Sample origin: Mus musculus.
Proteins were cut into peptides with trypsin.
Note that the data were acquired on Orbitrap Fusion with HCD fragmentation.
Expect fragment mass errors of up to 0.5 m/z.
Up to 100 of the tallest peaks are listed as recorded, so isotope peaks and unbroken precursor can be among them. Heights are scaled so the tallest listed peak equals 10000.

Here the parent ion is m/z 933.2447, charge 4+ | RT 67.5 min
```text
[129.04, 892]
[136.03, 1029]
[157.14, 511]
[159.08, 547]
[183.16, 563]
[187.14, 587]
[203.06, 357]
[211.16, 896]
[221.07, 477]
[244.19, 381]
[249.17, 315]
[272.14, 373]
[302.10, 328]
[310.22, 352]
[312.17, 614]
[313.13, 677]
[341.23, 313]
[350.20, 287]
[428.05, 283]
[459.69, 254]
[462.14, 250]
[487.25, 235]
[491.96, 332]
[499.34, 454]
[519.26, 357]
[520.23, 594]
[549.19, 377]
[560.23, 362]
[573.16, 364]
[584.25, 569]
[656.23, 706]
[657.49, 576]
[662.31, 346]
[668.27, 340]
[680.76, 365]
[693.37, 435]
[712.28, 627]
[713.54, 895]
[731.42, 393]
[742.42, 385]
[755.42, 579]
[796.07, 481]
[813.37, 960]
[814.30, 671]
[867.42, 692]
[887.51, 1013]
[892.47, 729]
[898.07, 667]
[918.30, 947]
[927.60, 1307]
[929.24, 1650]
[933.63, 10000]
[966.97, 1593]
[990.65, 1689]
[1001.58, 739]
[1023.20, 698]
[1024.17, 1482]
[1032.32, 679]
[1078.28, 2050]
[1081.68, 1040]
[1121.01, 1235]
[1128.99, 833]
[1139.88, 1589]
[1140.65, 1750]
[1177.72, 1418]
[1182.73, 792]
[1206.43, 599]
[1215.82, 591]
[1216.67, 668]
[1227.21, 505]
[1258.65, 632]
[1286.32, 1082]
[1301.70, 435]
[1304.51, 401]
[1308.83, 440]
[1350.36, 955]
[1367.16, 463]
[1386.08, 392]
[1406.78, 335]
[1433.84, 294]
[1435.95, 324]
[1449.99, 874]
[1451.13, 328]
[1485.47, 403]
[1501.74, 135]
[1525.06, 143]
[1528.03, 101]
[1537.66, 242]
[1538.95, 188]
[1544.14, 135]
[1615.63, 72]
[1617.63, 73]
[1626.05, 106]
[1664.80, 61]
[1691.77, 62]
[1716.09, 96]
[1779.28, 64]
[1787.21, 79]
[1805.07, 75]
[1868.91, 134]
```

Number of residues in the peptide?
A total of 33 residues.

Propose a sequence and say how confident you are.
LAQGEYVAPEKIENIYIRSEPVAQIYVHGDSLK (99%)

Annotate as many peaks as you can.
[(1078.28, "y28+++"), (990.65, "y26+++"), (966.97, "b17++ or y25+++"), (1139.88, "y30+++"), (1121.01, "y29+++"), (1286.32, "b23++"), (136.03, "Y immonium"), (1350.36, "b24++"), (918.30, "y8"), (129.04, "y1-H2O"), (1449.99, "y25++"), (1128.99, "b30+++"), (1182.73, "y31+++"), (656.23, "y6"), (313.13, "b3"), (1206.43, "y32+++"), (755.42, "y7"), (499.34, "b5"), (1485.47, "y26++"), (519.26, "y5"), (662.31, "b6"), (1406.78, "b25++"), (459.69, "y8++"), (462.14, "y4")]

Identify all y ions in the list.
y4, y5, y6, y7, y8, y25, y26, y28, y29, y30, y31 and y32.

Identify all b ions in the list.
b3, b5, b6, b23, b24, b25 and b30.

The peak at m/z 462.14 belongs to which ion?
m/z 462.14 represents y4, namely the last 4 residues (DSLK), charge 1+.